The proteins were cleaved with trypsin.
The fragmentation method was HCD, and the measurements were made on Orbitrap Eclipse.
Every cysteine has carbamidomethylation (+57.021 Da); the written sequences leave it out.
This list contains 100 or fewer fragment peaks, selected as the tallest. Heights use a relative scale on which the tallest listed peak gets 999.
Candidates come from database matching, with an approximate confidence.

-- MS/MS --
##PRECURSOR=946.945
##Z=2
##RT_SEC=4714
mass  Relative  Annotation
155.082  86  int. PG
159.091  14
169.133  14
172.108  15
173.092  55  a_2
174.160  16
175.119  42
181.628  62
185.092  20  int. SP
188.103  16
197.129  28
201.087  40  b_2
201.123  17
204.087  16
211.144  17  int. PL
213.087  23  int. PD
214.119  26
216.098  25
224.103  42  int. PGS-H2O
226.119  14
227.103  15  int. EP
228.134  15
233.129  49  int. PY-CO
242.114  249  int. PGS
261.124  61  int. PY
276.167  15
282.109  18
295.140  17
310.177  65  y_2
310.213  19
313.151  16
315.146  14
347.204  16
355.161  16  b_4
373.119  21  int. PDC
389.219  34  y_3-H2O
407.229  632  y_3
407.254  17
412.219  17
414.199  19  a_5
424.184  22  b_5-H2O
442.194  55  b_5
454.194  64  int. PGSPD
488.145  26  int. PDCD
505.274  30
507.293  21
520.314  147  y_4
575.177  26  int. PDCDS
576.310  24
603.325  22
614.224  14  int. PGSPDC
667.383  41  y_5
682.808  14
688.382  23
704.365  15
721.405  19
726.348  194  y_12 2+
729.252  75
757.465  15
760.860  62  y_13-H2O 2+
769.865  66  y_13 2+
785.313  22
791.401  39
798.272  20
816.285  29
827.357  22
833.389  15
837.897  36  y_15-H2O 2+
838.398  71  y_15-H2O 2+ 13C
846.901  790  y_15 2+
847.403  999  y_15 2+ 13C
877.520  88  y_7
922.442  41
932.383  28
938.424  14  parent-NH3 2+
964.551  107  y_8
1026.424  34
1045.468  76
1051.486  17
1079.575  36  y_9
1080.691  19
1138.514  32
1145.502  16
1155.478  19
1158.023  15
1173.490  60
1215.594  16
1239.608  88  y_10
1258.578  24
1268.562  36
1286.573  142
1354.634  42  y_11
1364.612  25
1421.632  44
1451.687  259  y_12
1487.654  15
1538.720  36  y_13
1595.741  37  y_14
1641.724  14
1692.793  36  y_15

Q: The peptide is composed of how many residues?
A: 17 residues in total.

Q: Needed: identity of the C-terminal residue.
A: Lysine [K].

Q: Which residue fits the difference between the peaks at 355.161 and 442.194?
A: The separation is 87.033, consistent with serine (S) at residue mass 87.032.

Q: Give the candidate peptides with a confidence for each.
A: AEPGSPDCDSPLFLPYK 0.99

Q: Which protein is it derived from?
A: Ribosome-binding protein 1 (I79_001876, G3GVX1), residues 732 to 748 (not unique: other genes encoding it, 2).

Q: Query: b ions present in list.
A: b2, b4 and b5.

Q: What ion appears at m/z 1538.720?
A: The peak at m/z 1538.720 comes from y_13, that is, the last 13 residues (SPDCDSPLFLPYK), charge 1+.